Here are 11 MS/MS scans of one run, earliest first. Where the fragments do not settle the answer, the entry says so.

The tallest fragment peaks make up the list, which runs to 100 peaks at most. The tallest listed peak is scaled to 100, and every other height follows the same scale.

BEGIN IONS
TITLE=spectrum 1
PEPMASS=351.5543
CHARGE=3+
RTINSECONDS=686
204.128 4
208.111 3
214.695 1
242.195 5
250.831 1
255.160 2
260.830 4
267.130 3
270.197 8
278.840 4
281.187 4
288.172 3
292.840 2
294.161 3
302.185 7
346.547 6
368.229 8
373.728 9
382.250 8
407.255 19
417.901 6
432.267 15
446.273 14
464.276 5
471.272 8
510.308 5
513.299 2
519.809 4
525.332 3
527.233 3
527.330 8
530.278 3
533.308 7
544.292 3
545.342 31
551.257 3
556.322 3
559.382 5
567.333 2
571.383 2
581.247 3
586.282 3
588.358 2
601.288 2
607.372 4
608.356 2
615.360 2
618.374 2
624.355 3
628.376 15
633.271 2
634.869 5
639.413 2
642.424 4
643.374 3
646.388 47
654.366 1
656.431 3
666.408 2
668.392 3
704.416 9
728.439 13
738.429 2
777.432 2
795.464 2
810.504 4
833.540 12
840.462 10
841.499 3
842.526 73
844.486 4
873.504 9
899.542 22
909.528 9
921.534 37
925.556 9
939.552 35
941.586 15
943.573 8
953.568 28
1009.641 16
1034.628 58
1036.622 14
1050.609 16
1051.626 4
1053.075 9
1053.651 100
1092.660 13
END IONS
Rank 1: RLHTVRASL
Confidence: good
Other contenders: none close
Modified residues: none
Assigned peaks:
* 446.273 = y(4)
* 545.342 = y(5) +V
* 646.388 = y(6) +T
* 270.197 = b(2) +RL
* 407.255 = b(3) +H
* 204.128 = b(3)^2
* 607.372 = b(5) +TV
* 382.250 = b(6)^2 +R
* 921.534 = b(8) +AS
* 527.330 = y(5)-H2O
* 628.376 = y(6)-H2O
* 373.728 = b(6)-NH3^2
* 242.195 = a(2)

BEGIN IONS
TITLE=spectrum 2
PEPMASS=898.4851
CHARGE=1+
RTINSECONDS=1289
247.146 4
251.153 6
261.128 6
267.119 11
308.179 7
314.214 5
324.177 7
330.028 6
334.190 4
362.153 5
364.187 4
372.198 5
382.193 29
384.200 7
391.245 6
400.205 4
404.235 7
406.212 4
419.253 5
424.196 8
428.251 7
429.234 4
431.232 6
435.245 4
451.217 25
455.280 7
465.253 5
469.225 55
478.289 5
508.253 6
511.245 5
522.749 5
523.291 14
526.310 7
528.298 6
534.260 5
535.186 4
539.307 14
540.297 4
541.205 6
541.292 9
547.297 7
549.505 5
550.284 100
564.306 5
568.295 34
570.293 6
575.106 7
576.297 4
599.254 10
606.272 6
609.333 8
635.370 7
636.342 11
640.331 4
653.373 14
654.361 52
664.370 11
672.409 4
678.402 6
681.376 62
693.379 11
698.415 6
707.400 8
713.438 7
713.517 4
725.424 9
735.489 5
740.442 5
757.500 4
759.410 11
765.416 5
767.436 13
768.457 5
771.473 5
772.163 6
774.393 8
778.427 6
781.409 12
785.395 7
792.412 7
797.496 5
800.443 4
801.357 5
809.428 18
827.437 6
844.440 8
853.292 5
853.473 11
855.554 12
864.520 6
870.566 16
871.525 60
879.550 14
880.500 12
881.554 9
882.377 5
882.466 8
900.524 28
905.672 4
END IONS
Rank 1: MLHSVLQA
Confidence: good
Other contenders: none close
Modified residues: none
Assigned peaks:
* 654.361 = y(6)
* 767.436 = y(7) +L
* 382.193 = b(3) +MLH
* 469.225 = b(4) +S
* 568.295 = b(5) +V
* 681.376 = b(6) +L
* 809.428 = b(7) +Q
* 636.342 = y(6)-H2O
* 451.217 = b(4)-H2O
* 550.284 = b(5)-H2O
* 792.412 = b(7)-NH3
* 540.297 = a(5)
* 428.251 = internal-SVLQ

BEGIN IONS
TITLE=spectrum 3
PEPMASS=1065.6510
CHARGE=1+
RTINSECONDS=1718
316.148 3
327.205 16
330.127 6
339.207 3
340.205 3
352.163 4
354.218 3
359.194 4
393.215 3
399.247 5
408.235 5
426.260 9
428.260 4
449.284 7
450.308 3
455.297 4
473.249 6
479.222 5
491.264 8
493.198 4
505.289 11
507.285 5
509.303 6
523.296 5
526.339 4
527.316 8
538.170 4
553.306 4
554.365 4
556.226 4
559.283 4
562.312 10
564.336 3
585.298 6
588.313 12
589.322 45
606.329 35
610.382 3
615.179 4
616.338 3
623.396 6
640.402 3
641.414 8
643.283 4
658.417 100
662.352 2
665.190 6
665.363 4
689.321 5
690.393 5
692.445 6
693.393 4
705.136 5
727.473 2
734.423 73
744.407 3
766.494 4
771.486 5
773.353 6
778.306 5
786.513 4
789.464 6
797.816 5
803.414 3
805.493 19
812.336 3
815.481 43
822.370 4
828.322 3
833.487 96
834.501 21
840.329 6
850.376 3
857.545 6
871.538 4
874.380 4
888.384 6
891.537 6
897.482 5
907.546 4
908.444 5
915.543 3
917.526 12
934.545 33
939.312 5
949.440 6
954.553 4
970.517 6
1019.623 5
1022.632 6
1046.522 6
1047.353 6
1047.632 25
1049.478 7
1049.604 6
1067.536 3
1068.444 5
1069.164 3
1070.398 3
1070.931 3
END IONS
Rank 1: [-17.0265]-QPAKPTKVTL
Confidence: good
Other contenders: none close
Modified residues: cyclisation to pyroglutamate on the N-terminus
Assigned peaks:
* 658.417 = y(6)
* 786.513 = y(7) +K
* 857.545 = y(8) +A
* 408.235 = b(4)
* 505.289 = b(5) +P
* 606.329 = b(6) +T
* 734.423 = b(7) +K
* 833.487 = b(8) +V
* 934.545 = b(9) +T
* 640.402 = y(6)-H2O
* 588.313 = b(6)-H2O
* 815.481 = b(8)-H2O
* 917.526 = b(9)-NH3
* 805.493 = a(8)
* 1047.632 = parent-H2O
* 327.205 = internal-KPT
* 455.297 = internal-KPTK
* 527.316 = internal-PTKVT
* 623.396 = internal-PAKPTK
* 834.501 = b(8)+i

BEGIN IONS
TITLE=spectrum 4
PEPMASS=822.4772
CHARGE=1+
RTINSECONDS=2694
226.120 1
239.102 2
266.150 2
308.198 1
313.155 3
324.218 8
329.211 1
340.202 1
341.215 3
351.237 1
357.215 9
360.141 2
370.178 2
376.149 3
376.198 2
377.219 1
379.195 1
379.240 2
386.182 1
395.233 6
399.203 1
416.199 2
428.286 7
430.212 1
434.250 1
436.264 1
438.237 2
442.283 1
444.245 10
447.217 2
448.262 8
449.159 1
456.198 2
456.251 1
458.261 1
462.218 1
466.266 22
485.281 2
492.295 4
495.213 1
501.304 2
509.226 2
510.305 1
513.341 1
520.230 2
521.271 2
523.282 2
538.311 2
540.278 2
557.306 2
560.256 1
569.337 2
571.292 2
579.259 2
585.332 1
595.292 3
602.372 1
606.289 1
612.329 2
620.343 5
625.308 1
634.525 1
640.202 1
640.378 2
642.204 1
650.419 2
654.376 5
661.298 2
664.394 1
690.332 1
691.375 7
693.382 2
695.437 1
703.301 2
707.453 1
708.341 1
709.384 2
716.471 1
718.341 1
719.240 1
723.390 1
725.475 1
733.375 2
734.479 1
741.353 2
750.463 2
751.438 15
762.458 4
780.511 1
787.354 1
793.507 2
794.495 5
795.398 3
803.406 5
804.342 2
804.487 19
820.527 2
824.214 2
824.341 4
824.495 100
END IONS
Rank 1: APPLSPGAL
Confidence: good
Other contenders: none close
Modified residues: none
Assigned peaks:
* 357.215 = y(4)
* 444.245 = y(5) +S
* 654.376 = y(7) +PL
* 751.438 = y(8) +P
* 266.150 = b(3) +APP
* 379.240 = b(4) +L
* 466.266 = b(5) +S
* 620.343 = b(7) +PG
* 691.375 = b(8) +A
* 448.262 = b(5)-H2O
* 351.237 = a(4)
* 226.120 = internal-PGA
* 308.198 = internal-PPL
* 313.155 = internal-SPGA
* 395.233 = internal-PPLS
* 523.282 = internal-PLSPGA

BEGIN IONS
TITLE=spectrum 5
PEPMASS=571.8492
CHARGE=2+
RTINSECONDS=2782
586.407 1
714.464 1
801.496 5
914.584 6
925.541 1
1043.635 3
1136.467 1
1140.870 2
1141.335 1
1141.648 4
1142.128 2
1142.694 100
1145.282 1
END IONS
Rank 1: VELSQLRVAK
Confidence: good
Other contenders: none close
Modified residues: none
Assigned peaks:
* 586.407 = y(5)
* 714.464 = y(6) +Q
* 801.496 = y(7) +S
* 914.584 = y(8) +L
* 1043.635 = y(9) +E
* 925.541 = b(8)
* 1142.694 = parent

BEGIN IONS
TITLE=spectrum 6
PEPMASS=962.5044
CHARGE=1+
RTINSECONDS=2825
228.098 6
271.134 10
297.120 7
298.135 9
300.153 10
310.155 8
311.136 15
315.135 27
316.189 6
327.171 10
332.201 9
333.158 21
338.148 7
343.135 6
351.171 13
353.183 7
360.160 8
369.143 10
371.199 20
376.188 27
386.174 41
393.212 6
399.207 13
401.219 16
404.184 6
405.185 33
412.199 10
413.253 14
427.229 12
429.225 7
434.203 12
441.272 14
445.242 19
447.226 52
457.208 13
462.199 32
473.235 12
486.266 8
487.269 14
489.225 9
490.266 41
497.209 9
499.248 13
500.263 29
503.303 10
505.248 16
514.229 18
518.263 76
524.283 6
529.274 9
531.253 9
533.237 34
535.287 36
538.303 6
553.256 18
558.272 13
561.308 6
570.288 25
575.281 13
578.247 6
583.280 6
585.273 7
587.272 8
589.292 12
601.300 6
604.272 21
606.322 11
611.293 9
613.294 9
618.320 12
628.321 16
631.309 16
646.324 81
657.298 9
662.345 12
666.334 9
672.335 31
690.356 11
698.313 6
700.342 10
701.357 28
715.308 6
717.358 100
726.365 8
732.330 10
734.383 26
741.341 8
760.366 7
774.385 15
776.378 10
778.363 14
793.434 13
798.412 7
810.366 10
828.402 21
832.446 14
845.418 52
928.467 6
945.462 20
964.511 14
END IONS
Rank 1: ALFDAQAQV
Confidence: good
Other contenders: none close
Modified residues: none
Assigned peaks:
* 445.242 = y(4)
* 631.309 = y(6) +DA
* 332.201 = b(3) +ALF
* 447.226 = b(4) +D
* 518.263 = b(5) +A
* 646.324 = b(6) +Q
* 717.358 = b(7) +A
* 845.418 = b(8) +Q
* 427.229 = y(4)-H2O
* 499.248 = y(5)-NH3
* 613.294 = y(6)-H2O
* 760.366 = y(7)-H2O
* 700.342 = b(7)-NH3
* 828.402 = b(8)-NH3
* 490.266 = a(5)
* 618.320 = a(6)
* 945.462 = parent-NH3
* 315.135 = internal-DAQ
* 376.188 = internal-LFD
* 386.174 = internal-DAQA
* 399.207 = internal-AQAQ
* 462.199 = internal-FDAQ

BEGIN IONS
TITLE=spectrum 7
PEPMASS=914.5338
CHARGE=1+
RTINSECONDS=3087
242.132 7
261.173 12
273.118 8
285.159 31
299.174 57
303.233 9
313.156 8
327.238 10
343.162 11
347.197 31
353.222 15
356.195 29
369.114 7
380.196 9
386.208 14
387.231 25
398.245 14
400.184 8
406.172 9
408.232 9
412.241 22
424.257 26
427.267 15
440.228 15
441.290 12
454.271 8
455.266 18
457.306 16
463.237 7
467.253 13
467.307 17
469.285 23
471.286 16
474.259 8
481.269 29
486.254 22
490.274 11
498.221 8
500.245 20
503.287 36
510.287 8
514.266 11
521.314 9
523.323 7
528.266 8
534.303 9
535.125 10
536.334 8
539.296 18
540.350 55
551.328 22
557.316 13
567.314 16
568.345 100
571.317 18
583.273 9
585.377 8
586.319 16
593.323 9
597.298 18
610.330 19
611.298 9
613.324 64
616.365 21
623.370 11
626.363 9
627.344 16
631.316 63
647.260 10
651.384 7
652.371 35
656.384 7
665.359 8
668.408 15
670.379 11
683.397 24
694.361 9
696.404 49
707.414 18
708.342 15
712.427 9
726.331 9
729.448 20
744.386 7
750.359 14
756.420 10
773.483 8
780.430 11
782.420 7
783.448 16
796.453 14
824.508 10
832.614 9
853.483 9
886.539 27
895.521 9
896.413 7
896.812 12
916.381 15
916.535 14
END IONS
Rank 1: GQLLGVQSI
Confidence: good
Other contenders: none close
Modified residues: none
Assigned peaks:
* 347.197 = y(3) +QSI
* 503.287 = y(5) +GV
* 616.365 = y(6) +L
* 729.448 = y(7) +L
* 299.174 = b(3) +GQL
* 412.241 = b(4) +L
* 469.285 = b(5) +G
* 568.345 = b(6) +V
* 696.404 = b(7) +Q
* 783.448 = b(8) +S
* 486.254 = y(5)-NH3
* 712.427 = y(7)-NH3
* 551.328 = b(6)-NH3
* 441.290 = a(5)
* 540.350 = a(6)
* 668.408 = a(7)
* 285.159 = internal-GVQ
* 398.245 = internal-LGVQ

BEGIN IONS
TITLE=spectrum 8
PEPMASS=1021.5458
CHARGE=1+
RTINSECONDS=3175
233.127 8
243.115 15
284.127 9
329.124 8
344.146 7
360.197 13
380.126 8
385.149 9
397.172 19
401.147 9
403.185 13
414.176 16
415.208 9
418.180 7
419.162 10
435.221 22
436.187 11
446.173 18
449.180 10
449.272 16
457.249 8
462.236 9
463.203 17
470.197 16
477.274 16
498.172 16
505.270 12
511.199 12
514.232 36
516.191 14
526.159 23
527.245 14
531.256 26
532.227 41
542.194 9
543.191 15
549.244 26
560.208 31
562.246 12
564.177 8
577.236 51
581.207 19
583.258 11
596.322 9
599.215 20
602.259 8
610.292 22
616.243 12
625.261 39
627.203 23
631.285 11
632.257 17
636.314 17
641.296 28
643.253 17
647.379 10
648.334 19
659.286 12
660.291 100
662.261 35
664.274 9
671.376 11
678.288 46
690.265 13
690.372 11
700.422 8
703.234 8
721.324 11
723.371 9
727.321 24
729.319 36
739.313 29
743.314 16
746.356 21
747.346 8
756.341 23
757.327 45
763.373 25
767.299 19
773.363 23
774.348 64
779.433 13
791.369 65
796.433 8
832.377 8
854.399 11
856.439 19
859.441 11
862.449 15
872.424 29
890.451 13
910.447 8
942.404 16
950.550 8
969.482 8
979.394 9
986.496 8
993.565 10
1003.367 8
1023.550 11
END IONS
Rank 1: NQNGYTLVI
Confidence: good
Other contenders: none close
Modified residues: none
Assigned peaks:
* 779.433 = y(7)
* 243.115 = b(2) +NQ
* 414.176 = b(4) +NG
* 577.236 = b(5) +Y
* 678.288 = b(6) +T
* 791.369 = b(7) +L
* 890.451 = b(8) +V
* 647.379 = y(6)-H2O
* 560.208 = b(5)-NH3
* 660.291 = b(6)-H2O
* 773.363 = b(7)-H2O
* 774.348 = b(7)-NH3
* 872.424 = b(8)-H2O
* 549.244 = a(5)
* 763.373 = a(7)
* 862.449 = a(8)
* 435.221 = internal-GYTL
* 436.187 = internal-NGYT
* 463.203 = internal-QNGY
* 477.274 = internal-YTLV

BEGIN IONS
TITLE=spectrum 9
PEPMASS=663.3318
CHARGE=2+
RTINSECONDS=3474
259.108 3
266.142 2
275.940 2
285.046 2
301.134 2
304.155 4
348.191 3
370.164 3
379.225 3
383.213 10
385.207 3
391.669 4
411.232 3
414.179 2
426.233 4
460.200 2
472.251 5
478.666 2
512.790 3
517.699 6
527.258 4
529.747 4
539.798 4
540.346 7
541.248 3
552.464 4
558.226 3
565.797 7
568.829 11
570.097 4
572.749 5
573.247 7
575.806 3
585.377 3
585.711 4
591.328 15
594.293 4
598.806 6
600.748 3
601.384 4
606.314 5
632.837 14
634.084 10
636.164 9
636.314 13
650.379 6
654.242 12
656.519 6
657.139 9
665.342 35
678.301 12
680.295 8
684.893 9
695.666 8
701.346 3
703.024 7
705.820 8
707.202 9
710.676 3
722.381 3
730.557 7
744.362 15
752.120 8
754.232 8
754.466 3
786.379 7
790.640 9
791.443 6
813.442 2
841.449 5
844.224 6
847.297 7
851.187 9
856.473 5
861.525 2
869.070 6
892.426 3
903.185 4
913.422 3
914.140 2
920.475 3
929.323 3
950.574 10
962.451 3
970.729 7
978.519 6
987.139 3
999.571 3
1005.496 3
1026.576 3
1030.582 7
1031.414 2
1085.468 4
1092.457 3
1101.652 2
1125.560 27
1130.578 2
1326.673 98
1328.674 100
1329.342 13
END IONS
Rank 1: unknown

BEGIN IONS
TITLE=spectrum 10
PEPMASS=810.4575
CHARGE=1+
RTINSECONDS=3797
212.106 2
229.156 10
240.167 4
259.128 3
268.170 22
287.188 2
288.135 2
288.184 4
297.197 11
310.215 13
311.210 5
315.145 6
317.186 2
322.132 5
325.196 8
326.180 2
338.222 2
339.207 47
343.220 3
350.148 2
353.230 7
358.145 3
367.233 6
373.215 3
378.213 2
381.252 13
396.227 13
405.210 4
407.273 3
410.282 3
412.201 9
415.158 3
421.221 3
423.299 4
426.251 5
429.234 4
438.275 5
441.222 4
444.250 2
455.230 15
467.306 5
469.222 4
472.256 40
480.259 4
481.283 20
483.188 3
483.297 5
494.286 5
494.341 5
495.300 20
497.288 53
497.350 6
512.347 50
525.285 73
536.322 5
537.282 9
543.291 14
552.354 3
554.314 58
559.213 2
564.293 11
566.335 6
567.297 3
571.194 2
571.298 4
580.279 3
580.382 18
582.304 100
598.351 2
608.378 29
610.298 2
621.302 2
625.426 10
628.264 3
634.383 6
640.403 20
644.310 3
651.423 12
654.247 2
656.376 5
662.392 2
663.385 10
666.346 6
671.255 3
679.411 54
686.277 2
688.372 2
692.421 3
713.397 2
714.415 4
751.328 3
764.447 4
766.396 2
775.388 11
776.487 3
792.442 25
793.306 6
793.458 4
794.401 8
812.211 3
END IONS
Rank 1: PGLAWGPL
Confidence: good
Other contenders: none close
Modified residues: none
Assigned peaks:
* 229.156 = y(2) +PL
* 472.256 = y(4) +WG
* 543.291 = y(5) +A
* 656.376 = y(6) +L
* 713.397 = y(7) +G
* 268.170 = b(3) +PGL
* 339.207 = b(4) +A
* 525.285 = b(5) +W
* 582.304 = b(6) +G
* 564.293 = b(6)-H2O
* 240.167 = a(3)
* 311.210 = a(4)
* 497.288 = a(5)
* 554.314 = a(6)
* 792.442 = parent-H2O
* 315.145 = internal-AWG
* 412.201 = internal-AWGP
* 793.458 = parent-H2O+i

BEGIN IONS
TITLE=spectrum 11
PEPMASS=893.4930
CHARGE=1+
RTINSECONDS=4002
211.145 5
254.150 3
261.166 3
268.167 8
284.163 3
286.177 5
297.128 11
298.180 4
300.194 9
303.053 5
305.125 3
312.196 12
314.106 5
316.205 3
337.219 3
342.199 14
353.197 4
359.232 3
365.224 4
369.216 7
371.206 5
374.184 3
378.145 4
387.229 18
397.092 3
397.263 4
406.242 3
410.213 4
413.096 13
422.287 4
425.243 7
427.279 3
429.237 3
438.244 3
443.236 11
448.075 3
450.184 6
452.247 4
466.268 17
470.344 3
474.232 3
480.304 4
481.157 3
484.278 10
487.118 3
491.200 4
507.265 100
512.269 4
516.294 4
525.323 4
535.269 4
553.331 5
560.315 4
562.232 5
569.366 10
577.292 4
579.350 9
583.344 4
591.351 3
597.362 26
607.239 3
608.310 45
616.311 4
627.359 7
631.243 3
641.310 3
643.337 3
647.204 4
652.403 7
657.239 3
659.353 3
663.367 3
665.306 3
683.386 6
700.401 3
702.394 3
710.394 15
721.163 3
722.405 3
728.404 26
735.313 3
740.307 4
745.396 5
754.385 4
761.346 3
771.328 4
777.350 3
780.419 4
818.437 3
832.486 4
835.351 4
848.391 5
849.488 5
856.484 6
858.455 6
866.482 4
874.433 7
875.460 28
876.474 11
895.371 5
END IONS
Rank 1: ATITPLMF
Confidence: good
Other contenders: none close
Modified residues: none
Assigned peaks:
* 297.128 = y(2) +MF
* 410.213 = y(3) +L
* 507.265 = y(4) +P
* 608.310 = y(5) +T
* 286.177 = b(3) +ATI
* 387.229 = b(4) +T
* 484.278 = b(5) +P
* 597.362 = b(6) +L
* 728.404 = b(7) +M
* 369.216 = b(4)-H2O
* 466.268 = b(5)-H2O
* 579.350 = b(6)-H2O
* 710.394 = b(7)-H2O
* 359.232 = a(4)
* 569.366 = a(6)
* 700.401 = a(7)
* 211.145 = internal-PL
* 312.196 = internal-ITP
* 443.236 = internal-TPLM

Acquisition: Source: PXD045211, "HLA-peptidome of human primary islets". The sample under study is from Homo sapiens. The study asks how interferon-alpha changes the HLA class I peptide repertoire presented by pancreatic beta cells, relevant to type 1 diabetes. This dataset holds the validation arm: HLA-I-bound peptides eluted from untreated primary human islet preparations from two non-diabetic donors, each injected twice. Sample details: material: pancreatic islets; clinical group: non-diabetic donor; treatment: none (untreated); extract: HLA class I-bound peptides (W6/32 immunoprecipitation). No enzymatic digestion preceded the measurement of these peptides. The spectra were recorded on timsTOF SCP.